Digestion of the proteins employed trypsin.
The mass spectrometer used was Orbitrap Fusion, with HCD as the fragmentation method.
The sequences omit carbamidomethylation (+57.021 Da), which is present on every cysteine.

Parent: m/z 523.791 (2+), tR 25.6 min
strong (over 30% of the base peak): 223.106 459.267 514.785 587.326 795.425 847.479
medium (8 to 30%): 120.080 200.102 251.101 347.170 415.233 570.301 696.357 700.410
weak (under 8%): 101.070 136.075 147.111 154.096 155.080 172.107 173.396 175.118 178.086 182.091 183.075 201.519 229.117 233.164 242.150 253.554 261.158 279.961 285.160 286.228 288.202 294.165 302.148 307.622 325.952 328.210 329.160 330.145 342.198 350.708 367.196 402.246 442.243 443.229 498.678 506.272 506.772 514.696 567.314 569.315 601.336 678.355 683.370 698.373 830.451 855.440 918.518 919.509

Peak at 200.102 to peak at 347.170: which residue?
Delta = 147.068; match: phenylalanine (F) (residue mass 147.068).

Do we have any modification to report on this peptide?
No.

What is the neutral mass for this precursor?
Neutral mass: 1045.567 Da; formula: (m/z − 1.00728) × 2.

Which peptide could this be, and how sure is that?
{"QAFIQGNLR": "almost certain, 99%"}

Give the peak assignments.
175.12 [y1], 288.20 [y2], 402.25 [y3], 459.27 [y4], 587.33 [y5], 294.17 [y5^2], 700.41 [y6], 350.71 [y6^2], 847.48 [y7], 918.52 [y8], 200.10 [b2], 347.17 [b3], 342.20 [y6-NH3^2], 830.45 [y7-NH3], 182.09 [b2-H2O], 183.08 [b2-NH3], 329.16 [b3-H2O], 330.15 [b3-NH3], 442.24 [b4-H2O], 443.23 [b4-NH3], 570.30 [b5-H2O], 855.44 [b8-NH3], 101.07 [a1], 172.11 [a2], 514.79 [precursor-H2O^2], 233.16 [int. FI-CO], 242.15 [int. IQ], 261.16 [int. FI], 120.08 [immonium F]
Probable co-eluting peptide: SYVESIGYK, 2+, precursor 523.26. Ions: 147.11 [y1], 251.10 [b2], 367.20 [y3], 567.31 [y5], 696.36 [y6], 795.43 [y7]